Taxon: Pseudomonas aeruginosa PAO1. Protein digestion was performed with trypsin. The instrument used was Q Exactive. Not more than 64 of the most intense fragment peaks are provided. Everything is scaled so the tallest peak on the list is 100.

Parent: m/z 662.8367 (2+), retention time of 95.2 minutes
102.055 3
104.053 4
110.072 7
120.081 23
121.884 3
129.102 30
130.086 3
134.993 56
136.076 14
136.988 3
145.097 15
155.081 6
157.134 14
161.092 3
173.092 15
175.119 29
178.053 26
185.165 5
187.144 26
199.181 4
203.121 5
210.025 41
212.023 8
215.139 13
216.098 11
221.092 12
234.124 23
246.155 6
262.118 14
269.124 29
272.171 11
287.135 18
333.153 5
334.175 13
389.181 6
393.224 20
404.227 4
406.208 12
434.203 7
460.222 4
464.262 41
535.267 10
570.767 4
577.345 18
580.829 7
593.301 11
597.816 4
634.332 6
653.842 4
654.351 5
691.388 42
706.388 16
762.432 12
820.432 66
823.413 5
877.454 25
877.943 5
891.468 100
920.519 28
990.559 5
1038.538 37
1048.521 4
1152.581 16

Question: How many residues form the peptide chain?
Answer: 12 residues long.

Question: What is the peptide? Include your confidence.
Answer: ATNFAENIAFAR
Match confidence: 99%

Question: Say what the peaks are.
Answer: 102.055: imm E, 120.081: imm F, 145.097: a2, 155.081: b2-H2O, 173.092: b2, 175.119: y1, 216.098: int. TN, 234.124: int. NF-CO, 246.155: y2, 262.118: int. NF, 269.124: b3-H2O, 287.135: b3, 333.153: int. NFA, 393.224: y3, 406.208: a4, 434.203: b4, 464.262: y4, 577.345: y5, 691.388: y6, 820.432: y7, 891.468: y8, 1038.538: y9, 1152.581: y10

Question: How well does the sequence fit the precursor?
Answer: m/z calculated: 662.8359. Resulting error: +1.3 ppm.